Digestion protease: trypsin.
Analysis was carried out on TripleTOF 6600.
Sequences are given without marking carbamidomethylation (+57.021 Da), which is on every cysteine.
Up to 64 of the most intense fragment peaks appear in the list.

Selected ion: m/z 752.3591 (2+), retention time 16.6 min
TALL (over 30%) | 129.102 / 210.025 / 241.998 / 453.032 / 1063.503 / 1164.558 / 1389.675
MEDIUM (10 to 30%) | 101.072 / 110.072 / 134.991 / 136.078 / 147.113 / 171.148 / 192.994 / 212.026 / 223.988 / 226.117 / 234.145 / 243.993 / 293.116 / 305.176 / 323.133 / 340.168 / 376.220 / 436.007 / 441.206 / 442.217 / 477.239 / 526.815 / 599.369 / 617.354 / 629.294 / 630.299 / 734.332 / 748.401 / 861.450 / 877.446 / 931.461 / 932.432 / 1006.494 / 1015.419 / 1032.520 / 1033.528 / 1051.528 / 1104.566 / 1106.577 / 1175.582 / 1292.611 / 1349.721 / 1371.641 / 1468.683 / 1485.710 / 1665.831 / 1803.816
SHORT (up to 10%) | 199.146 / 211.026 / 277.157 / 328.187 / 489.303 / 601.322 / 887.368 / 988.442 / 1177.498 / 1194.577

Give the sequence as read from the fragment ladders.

With m/z 752.3591 and charge 2+, the precursor has a neutral mass of 1502.704 Da.

y fragments, read from the C-terminus, starting with one water and one proton (19.018):
y1 147.113: +128.095 = K
y2 234.145: +87.032 = S
y3 305.176: +71.031 = A
y4 376.220: +71.044 = A
y5 489.303: +113.083 = L/I
y6 617.354: +128.051 = Q
y7 748.401: +131.047 = M
y8 877.446: +129.045 = E
y9 1006.494: +129.048 = E
y10 1063.503: +57.009 = G
y11 1164.558: +101.055 = T
y12 1292.611: +128.053 = Q
y13 1389.675: +97.064 = P
Subtracting the last y ion from MH+: 114.04 = N

b fragments, read from the N-terminus, starting with one proton (1.007):
b(n) 441.206: +440.199 = a gap (residues unknown)
b(n) 887.368: +446.162 = a gap (residues unknown)
b(n) 1015.419: +128.051 = Q

Peptide matched to the spectrum: NPQTGEEMQIAASK, computed mass 1502.704 Da. The masses do not tell L from I, so that choice is not read from the ladders.

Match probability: 99%
Ion assignments: {"147.113": "y1", "234.145": "y2", "305.176": "y3", "376.220": "y4", "489.303": "y5", "617.354": "y6", "748.401": "y7", "877.446": "y8", "1006.494": "y9", "1063.503": "y10", "1164.558": "y11", "1292.611": "y12", "1389.675": "y13", "441.206": "b4", "887.368": "b8", "1015.419": "b9", "129.102": "y1-H2O", "1371.641": "y13-H2O", "323.133": "b3-NH3", "101.072": "imm Q"}